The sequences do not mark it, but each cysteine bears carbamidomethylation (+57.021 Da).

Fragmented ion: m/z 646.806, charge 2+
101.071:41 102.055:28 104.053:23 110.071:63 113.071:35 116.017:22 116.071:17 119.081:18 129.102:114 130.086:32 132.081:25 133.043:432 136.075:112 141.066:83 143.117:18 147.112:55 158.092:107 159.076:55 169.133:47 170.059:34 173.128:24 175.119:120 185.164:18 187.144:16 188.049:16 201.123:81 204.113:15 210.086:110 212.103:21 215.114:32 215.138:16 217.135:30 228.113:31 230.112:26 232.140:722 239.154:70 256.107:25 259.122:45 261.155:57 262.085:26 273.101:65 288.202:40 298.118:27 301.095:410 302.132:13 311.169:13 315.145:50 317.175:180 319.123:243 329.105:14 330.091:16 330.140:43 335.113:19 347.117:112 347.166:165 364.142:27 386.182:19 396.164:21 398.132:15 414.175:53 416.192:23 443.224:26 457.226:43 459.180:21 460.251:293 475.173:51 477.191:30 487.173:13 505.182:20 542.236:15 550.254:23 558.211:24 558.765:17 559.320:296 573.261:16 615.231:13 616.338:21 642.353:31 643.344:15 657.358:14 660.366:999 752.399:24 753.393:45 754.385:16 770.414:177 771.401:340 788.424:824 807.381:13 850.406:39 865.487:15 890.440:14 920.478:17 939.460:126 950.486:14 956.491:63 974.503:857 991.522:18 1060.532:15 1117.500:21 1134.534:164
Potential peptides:
1. GTCWQTVIDGR	0.99
Mods: only the fixed ones
Elemental formula: C54H85N17O18S
Theoretical neutral mass: 1291.5979 Da
Matched intensity: 77%
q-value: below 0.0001
Source protein: Fibrillin-1 (Fbn1, Q61554)
Protein positions: 853-863
Species: Mus musculus
Observed mass: 1291.597 Da
Residues the ladder does not order: G1-T2
Matched peaks: {"Q immonium": 101.07, "C(cam) immonium": 133.04, "b_2-H2O": 141.07, "y_1-NH3": 158.09, "b_2": 159.08, "int. TV-CO": 173.13, "y_1": 175.12, "int. TV": 201.12, "int. QT-H2O": 212.10, "y_2-NH3": 215.11, "int. QT": 230.11, "y_2": 232.14, "int. TC": 262.09, "b_3-H2O": 301.10, "int. WQ": 315.15, "int. CW-CO": 319.12, "y_3-NH3": 330.14, "int. CW": 347.12, "y_3": 347.17, "int. WQT": 416.19, "y_4-NH3": 443.22, "y_4": 460.25, "int. CWQ": 475.17, "a_4": 477.19, "b_4-H2O": 487.17, "b_4": 505.18, "y_9-H2O^2+": 558.77, "y_5": 559.32, "b_5-H2O": 615.23, "y_6-H2O": 642.35, "y_6-NH3": 643.34, "y_6": 660.37, "y_7-H2O": 770.41, "y_7-NH3": 771.40, "y_7": 788.42, "y_8-H2O": 956.49, "y_8": 974.50, "y_9-NH3": 1117.50, "y_9": 1134.53}

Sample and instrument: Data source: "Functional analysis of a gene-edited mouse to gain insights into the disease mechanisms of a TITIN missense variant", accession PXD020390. Source organism: Mus musculus. Proteolytic enzyme: trypsin. Data acquired on Q Exactive.